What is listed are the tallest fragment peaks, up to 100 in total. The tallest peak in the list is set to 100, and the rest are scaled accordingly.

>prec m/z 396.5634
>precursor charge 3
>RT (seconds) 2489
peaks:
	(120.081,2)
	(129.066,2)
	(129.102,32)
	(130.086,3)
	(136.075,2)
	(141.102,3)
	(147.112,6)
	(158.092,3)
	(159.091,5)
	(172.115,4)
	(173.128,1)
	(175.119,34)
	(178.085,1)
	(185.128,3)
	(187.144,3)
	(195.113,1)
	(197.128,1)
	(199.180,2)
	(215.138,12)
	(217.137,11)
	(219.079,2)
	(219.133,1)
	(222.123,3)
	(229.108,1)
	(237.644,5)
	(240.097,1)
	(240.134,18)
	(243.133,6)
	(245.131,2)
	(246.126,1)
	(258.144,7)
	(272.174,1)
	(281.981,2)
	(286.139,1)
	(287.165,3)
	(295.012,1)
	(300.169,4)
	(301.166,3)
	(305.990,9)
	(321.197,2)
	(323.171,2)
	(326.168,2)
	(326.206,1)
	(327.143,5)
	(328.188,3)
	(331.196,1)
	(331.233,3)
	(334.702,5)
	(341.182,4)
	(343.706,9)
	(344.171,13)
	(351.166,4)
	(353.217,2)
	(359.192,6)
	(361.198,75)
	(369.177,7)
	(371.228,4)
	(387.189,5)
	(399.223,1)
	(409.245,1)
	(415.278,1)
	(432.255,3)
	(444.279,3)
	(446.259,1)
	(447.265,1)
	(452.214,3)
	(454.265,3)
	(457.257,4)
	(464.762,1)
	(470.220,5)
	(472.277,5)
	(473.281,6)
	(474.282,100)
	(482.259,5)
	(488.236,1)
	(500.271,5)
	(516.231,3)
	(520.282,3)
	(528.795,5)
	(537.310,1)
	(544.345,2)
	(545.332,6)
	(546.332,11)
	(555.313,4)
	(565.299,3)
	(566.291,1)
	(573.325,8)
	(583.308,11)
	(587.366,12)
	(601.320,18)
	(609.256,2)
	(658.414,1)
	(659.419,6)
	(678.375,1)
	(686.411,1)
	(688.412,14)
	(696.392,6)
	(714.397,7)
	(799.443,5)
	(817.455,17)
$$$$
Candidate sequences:
* LEKETIIWR: confident
Formula: C55H90N14O15 | Theoretical neutral mass: 1186.6710 Da | Matched intensity: 68% | Bond coverage: 7 of 8 | Protein match: Gamma-taxilin (TXLNG, Q9NUQ3) | Organism: Homo sapiens
Fragment matches:
158.092: y1-NH3
159.091: imm W
175.119: y1
215.138: a2
237.644: y3^2+
240.134: int. EK-H2O
243.133: b2
258.144: int. EK
272.174: int. IW-CO
300.169: int. IW
301.166: b5^2+
341.182: int. KET-H2O
344.171: y2-NH3
353.217: b3-H2O
359.192: int. KET
361.198: y2
369.177: int. EKE-H2O
371.228: b3
387.189: int. EKE
457.257: y3-NH3
464.762: y7-NH3^2+
472.277: a4
473.281: y7^2+
474.282: y3
482.259: b4-H2O
488.236: int. EKET
500.271: b4
528.795: y8-H2O^2+
573.325: a5
583.308: b5-H2O
587.366: y4
601.320: b5
686.411: a6
688.412: y5
696.392: b6-H2O
714.397: b6
799.443: y6-H2O
817.455: y6

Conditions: Source species: Homo sapiens. Proteins were proteolysed with trypsin. For these spectra the fragmentation method was HCD.